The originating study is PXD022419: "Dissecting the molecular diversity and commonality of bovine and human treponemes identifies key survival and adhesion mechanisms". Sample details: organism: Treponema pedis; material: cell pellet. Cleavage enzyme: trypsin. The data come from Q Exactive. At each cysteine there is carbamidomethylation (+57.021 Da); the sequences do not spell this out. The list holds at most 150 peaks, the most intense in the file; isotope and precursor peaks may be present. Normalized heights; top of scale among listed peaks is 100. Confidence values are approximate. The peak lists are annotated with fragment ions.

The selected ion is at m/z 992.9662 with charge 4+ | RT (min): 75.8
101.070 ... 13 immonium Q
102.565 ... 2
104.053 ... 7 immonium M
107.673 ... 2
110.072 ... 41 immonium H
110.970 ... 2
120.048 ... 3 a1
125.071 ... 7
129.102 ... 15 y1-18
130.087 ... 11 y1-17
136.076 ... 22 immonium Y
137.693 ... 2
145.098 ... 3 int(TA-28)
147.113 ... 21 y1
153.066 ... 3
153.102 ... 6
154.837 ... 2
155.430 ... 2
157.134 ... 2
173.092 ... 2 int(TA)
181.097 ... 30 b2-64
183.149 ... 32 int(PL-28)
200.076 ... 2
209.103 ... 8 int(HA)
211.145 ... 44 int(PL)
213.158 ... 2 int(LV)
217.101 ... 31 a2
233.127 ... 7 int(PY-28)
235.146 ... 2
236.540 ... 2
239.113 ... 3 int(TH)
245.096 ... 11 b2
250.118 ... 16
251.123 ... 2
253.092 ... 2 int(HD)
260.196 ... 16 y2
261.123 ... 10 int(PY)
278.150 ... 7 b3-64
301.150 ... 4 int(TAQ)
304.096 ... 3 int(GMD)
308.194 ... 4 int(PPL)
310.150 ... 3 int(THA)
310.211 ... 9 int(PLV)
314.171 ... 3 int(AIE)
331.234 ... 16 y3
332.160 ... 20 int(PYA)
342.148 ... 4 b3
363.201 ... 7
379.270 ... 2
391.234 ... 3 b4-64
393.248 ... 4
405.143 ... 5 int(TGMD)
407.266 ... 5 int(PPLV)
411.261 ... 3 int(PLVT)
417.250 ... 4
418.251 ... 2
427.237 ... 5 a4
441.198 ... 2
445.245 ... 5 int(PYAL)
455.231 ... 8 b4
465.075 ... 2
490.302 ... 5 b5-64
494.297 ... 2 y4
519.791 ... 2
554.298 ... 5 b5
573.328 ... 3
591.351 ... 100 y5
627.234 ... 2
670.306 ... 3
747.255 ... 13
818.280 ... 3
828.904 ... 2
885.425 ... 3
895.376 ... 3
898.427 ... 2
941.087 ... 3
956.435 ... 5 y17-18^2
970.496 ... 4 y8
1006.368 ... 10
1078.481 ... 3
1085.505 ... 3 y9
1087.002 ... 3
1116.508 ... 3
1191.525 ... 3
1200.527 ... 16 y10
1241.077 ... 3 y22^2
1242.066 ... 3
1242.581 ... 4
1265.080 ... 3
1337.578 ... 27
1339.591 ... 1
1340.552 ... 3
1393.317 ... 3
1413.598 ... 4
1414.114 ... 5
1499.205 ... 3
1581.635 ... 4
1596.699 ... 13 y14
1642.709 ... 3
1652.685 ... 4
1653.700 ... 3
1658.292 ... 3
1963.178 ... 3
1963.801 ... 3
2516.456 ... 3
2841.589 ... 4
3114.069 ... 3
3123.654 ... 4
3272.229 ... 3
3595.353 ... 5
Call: M[+15.9949]PPLVTAQTGMDVMTHAIEAYVSTAHDDYTDPYALK (fairly confident, 90%)
Mods: oxidation on M1
Theoretical neutral mass: 3967.8318 Da
Precursor mass error: +1.0 ppm
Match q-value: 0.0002